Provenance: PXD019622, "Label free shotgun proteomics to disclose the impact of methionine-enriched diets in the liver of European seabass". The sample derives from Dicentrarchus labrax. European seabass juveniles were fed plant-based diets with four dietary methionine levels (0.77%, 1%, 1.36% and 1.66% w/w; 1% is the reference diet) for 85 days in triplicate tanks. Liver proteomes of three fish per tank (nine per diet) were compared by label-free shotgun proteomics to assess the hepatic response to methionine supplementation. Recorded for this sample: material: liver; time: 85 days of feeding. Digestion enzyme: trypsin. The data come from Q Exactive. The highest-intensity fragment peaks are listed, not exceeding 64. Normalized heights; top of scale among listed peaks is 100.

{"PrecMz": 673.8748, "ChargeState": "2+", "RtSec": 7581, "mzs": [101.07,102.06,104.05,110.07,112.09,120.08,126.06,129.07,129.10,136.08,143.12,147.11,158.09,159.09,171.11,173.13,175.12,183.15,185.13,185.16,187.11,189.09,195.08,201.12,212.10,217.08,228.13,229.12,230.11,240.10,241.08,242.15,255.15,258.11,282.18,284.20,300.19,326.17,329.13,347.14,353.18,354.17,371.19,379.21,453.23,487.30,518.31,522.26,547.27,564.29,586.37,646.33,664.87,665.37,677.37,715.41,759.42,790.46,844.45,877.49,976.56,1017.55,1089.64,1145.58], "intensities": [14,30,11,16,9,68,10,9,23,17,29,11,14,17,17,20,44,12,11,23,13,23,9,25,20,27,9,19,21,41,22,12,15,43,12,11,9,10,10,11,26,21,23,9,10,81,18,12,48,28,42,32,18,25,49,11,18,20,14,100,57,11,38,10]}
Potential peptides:
1. QEIVSLLNAFGR [99%]
Modified residues: none; Formula: C60H99N17O18; Monoisotopic mass: 1345.7354 Da; Share of listed intensity explained: 58%; Bonds covered: 8 of 11; From protein: ERO1-like protein alpha (ero1a, A0A8C4HE41); Residues: 427-438; Taxon: Dicentrarchus labrax; Measured neutral mass: 1345.735 Da; Residues whose order the peaks leave open: Q1-E2, N8-A9, F10-G11
Fragment ions: 175.12 [y1+], 379.21 [y3+], 564.29 [y5+], 677.37 [y6+], 790.46 [y7+], 877.49 [y8+], 976.56 [y9+], 1089.64 [y10+], 258.11 [b2+], 371.19 [b3+], 158.09 [y1-NH3+], 547.27 [y5-NH3+], 240.10 [b2-H2O+], 241.08 [b2-NH3+], 353.18 [b3-H2O+], 354.17 [b3-NH3+], 453.23 [b4-NH3+], 101.07 [a1+], 230.11 [a2+], 664.87 [prec-H2O++], 173.13 [SL-CO internal], 187.11 [VS internal], 201.12 [SL internal], 228.13 [LN internal], 282.18 [IVS-H2O internal], 300.19 [IVS internal], 102.06 [imm. E], 112.09 [imm. R-NH3], 120.08 [imm. F], 665.37 [prec-H2O++ isotope]